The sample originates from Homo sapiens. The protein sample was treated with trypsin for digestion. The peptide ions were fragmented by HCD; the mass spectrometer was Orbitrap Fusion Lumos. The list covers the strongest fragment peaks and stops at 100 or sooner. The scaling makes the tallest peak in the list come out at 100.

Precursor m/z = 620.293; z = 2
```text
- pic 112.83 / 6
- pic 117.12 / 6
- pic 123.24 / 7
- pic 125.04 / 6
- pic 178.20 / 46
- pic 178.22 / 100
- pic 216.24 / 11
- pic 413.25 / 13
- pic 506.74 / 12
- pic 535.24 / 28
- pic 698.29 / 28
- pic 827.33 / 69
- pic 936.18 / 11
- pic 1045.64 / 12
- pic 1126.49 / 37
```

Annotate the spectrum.
y6 (827.33), y8 (1126.49), y7^2 (535.24), y5 (698.29), b3 (413.25)

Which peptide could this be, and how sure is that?
IGK(gg)ESC(cam)FER
P(correct): 99%

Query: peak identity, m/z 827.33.
The ion y6 gives the peak at m/z 827.33; it corresponds to the last 6 residues (ESCFER), charge 1+.